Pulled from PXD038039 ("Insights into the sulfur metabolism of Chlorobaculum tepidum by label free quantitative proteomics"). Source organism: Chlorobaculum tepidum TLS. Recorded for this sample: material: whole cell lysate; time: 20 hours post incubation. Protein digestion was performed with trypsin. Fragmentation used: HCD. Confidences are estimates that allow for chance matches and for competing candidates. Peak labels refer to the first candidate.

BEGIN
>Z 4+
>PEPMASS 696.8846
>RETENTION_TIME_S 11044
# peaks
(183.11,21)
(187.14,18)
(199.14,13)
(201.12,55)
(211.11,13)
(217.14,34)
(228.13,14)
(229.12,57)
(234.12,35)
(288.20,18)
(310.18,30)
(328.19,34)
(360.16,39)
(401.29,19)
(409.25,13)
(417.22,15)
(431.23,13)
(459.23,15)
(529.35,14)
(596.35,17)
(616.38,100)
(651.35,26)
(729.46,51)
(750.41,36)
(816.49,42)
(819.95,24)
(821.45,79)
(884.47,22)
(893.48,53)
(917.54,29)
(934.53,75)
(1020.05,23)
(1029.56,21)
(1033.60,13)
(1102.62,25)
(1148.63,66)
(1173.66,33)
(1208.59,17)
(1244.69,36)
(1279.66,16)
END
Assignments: 288.20 (y2+ +LR), 401.29 (y3+ +I), 529.35 (y4+ +Q), 616.38 (y5+ +S), 729.46 (y6+ +L), 816.49 (y7+ +S), 917.54 (y8+ +T), 1102.62 (y10+ +GQ), 1173.66 (y11+ +A), 1244.69 (y12+ +A), 819.95 (y16++), 893.48 (y17++ +F), 229.12 (b2+ +EV), 328.19 (b3+ +V), 884.47 (y17-H2O++), 1020.05 (y20-H2O++), 211.11 (b2-H2O+), 310.18 (b3-H2O+), 409.25 (b4-H2O+), 201.12 (a2+), 199.14 (VV internal)
Assignment: EVVVSTLGTIFSIGHAAGQTSLSQILR (confidence 99%)
Modifications: none
Elemental formula: C123H206N34O39
Intensity explained: 55%
Bond coverage: 14 of 26
Protein's organism: Chlorobaculum tepidum
Measured neutral mass: 2783.509 Da